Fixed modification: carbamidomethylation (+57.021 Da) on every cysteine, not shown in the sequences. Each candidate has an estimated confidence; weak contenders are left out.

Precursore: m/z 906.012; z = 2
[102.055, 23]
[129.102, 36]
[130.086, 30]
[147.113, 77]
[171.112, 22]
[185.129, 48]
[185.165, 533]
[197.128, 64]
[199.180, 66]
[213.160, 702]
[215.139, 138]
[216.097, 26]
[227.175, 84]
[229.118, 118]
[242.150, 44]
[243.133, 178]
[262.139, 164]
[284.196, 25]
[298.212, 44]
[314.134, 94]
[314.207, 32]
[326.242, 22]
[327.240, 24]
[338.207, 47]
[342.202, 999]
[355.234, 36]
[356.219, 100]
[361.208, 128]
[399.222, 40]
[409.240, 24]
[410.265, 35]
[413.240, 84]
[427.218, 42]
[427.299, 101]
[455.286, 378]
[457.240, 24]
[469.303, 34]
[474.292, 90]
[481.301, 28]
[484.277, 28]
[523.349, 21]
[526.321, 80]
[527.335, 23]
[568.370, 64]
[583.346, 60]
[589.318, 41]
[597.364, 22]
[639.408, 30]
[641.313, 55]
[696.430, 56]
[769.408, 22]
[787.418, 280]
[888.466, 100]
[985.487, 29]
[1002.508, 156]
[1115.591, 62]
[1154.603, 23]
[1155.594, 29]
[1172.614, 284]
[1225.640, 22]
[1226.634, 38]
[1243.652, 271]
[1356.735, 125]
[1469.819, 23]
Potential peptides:
1. LVEIIAGLNTPTDIVDK [near certain, 99%]
PTMs: none; Chemical formula: C81H139N19O27; Theoretical neutral mass: 1810.0088 Da; Matched intensity: 89%; Bonds covered: 14 of 16; Order not shown by the fragments: L1-V2, P11-T12
Marked peaks: 102.055 imm(E), 129.102 y1-H2O, 130.086 y1-NH3, 147.113 y1, 171.112 internal GL, 185.129 internal IA, 185.165 a2, 199.180 internal II-CO, 213.160 b2, 215.139 internal EI-CO, 216.097 internal NT, 227.175 internal II, 229.118 internal VE, 242.150 internal IAG, 243.133 internal EI, 262.139 y2, 298.212 internal IIA, 314.134 internal PTD, 314.207 a3, 338.207 internal EII-H2O, 342.202 b3, 355.234 internal IIAG, 356.219 internal EII, 361.208 y3, 427.218 internal PTDI, 455.286 b4, 474.292 y4, 568.370 b5, 589.318 y5, 639.408 b6, 641.313 internal PTDIVD, 696.430 b7, 769.408 y7-H2O, 787.418 y7, 888.466 y8, 985.487 y9-NH3, 1002.508 y9, 1115.591 y10, 1154.603 y11-H2O, 1155.594 y11-NH3, 1172.614 y11, 1225.640 y12-H2O, 1226.634 y12-NH3, 1243.652 y12, 1356.735 y13, 1469.819 y14

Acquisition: The peptides come from proteins digested with trypsin. The spectra come from Q Exactive HF, and fragmentation was by HCD.